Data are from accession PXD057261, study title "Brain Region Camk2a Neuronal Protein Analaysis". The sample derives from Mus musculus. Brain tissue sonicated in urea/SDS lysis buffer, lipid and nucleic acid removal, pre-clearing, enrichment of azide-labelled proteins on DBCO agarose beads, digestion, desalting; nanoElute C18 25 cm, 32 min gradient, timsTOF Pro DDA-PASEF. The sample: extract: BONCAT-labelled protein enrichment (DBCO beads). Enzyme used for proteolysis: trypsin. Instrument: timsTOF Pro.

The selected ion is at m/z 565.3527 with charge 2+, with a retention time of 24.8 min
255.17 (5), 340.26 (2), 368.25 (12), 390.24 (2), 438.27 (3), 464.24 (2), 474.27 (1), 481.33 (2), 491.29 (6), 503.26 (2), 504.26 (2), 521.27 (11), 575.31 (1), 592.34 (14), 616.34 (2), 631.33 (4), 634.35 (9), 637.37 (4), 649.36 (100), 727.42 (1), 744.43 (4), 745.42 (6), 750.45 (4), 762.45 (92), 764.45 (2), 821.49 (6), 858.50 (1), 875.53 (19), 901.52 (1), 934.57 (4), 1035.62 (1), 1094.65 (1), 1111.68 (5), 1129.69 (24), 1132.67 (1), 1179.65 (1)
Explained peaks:
390.24,y3 +SRK
491.29,y4 +T
592.34,y5 +T
649.36,y6 +G
762.45,y7 +I
875.53,y8 +I
438.27,y8^2+
255.17,b2 +[Formyl]-LL
368.25,b3 +I
481.33,b4 +I
474.27,y4-NH3
575.31,y5-NH3
744.43,y7-H2O
745.42,y7-NH3
858.50,y8-NH3
340.26,a3
1129.69,p
Best hit: [Formyl]-LLIIGTTSRK
Probability correct: 0.85
Molecular formula: C50H92N14O15
Mass error: +3.7 ppm
Explained intensity: 82%
Bond coverage: 6 of 9
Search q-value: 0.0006
Protein: Vesicle-fusing ATPase (Nsf, P46460)
Protein positions: 640-649
Organism: Mus musculus
Observed mass: 1128.691 Da
Order taken from the database: L1-L2, S8-K10